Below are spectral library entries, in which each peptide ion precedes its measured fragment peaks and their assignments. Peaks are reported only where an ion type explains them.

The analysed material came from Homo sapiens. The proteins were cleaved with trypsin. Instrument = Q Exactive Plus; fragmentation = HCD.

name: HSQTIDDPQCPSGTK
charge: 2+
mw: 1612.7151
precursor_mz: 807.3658
moz: [110.072, 129.102, 147.113, 197.102, 225.097, 226.120, 248.160, 305.182, 335.145, 353.154, 436.190, 454.203, 489.270, 592.272, 779.336, 797.336, 798.355, 817.387, 932.402, 1160.521, 1389.607]
I: [100, 28, 23, 6, 54, 6, 6, 7, 9, 7, 7, 7, 63, 12, 13, 36, 37, 98, 9, 10, 8]
annotation: ["immonium H", "y1-H2O", "y1", "a2", "b2", "int PQ", "y2", "y3", "b3-H2O", "b3", "b4-H2O", "b4", "y5", "y6", "b7-H2O", "b7", "precursor-H2O²⁺", "y8", "y9", "y11", "y13"]
Match probability: 99%

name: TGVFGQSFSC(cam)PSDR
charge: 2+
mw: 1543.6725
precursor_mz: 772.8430
moz: [101.072, 120.081, 159.077, 175.119, 258.145, 345.154, 363.166, 474.231, 634.258, 721.297, 868.357, 955.395, 1083.455, 1140.473, 1287.547]
I: [17, 100, 22, 79, 51, 13, 37, 41, 12, 36, 39, 89, 19, 77, 51]
annotation: ["immonium Q", "immonium F", "b2", "y1", "b3", "int QSF-H2O", "int QSF", "y4", "y5", "y6", "y7", "y8", "y9", "y10", "y11"]
Match probability: 99%

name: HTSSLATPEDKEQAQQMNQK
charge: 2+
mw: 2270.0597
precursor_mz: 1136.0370
moz: [110.072, 211.119, 239.113, 258.144, 275.171, 326.145, 372.187, 389.213, 395.167, 413.178, 498.267, 508.251, 520.255, 526.262, 569.307, 579.289, 597.299, 631.289, 648.312, 670.351, 680.335, 698.346, 759.343, 776.370, 787.363, 847.406, 924.445, 958.440, 975.463, 998.959, 1016.981, 1021.461, 1039.467, 1054.477, 1062.983, 1067.505, 1104.505, 1127.031, 1232.605, 1347.632, 1424.656, 1495.694, 1556.698, 1573.727, 1623.756, 1657.736, 1674.773, 1745.807, 1751.815, 1882.860, 2032.949]
I: [39, 6, 60, 7, 8, 8, 8, 33, 11, 12, 13, 33, 26, 25, 7, 20, 46, 9, 19, 10, 60, 61, 7, 14, 8, 18, 7, 7, 14, 14, 20, 6, 19, 11, 11, 13, 12, 73, 27, 12, 8, 9, 18, 100, 11, 7, 29, 22, 7, 6, 8]
annotation: ["immonium H", "a2", "b2", "y2-NH3", "y2", "b3", "y3-NH3", "y3", "b4-H2O", "b4", "a5", "b5-H2O", "y4", "b5", "a6", "b6-H2O", "b6", "y5-NH3", "y5", "a7", "b7-H2O", "b7", "y6-NH3", "y6", "y13²⁺", "y7", "b9", "y8-NH3", "y8", "b18²⁺", "y18²⁺", "b10-H2O", "b10", "b19-NH3²⁺", "b19²⁺", "y19²⁺", "y9", "precursor-H2O²⁺", "y10", "y11", "b13", "b14", "y13-NH3", "y13", "b15", "y14-NH3", "y14", "y15", "b16", "b17", "y18"]
Match probability: 99%